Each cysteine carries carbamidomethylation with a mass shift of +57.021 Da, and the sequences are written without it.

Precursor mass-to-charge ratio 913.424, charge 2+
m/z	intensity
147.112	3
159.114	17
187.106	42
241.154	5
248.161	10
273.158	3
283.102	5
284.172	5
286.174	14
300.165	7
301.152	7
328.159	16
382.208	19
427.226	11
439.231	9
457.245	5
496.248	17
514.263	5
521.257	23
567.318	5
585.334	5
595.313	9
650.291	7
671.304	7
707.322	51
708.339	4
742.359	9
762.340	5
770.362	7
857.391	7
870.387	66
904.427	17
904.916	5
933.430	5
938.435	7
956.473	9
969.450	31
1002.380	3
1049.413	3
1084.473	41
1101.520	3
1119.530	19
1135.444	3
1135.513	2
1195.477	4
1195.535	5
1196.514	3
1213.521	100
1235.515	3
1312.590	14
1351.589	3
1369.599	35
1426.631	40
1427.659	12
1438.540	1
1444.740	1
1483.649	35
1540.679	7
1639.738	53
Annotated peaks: y1 = 147.112; a2 = 159.114; b2 = 187.106; y2 = 248.161; b3 = 286.174; b5-H2O = 382.208; b6-H2O = 439.231; b6 = 457.245; b7-H2O = 496.248; b7 = 514.263; y5 = 521.257; b8-H2O = 595.313; y6 = 650.291; y7 = 707.322; b9 = 742.359; y16-NH3^2 = 762.340; b10 = 857.391; y8 = 870.387; precursor-H2O^2 = 904.427; precursor-NH3^2 = 904.916; b11 = 956.473; y9 = 969.450; y10 = 1084.473; b12-H2O = 1101.520; b12 = 1119.530; y11-H2O = 1195.535; y11-NH3 = 1196.514; y11 = 1213.521; y12 = 1312.590; y13-H2O = 1351.589; y13 = 1369.599; y14 = 1426.631; y15 = 1483.649; y16 = 1540.679; y17 = 1639.738
Peptide candidates:
1) SVVGGGGVEDVYGEDSATK (99%)
Chemical formula: C76H120N20O32; Calculated mass: 1824.8378 Da; Matched intensity: 85%; Bond coverage: 15 of 18; Taxon: Actinidia chinensis; Measured neutral mass: 1824.833 Da; Stretches of unproven order: S1-V2, D15-A17

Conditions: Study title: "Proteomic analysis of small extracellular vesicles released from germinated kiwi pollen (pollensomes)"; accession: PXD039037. Sampled organism(s): Actinidia chinensis. Sample conditions: material: extracellular vesicles from pollen; treatment: germinated pollen; medium: germination medium (10% sucrose, boric acid, calcium nitrate). Protein cleavage by trypsin. Recorded on TripleTOF 6600.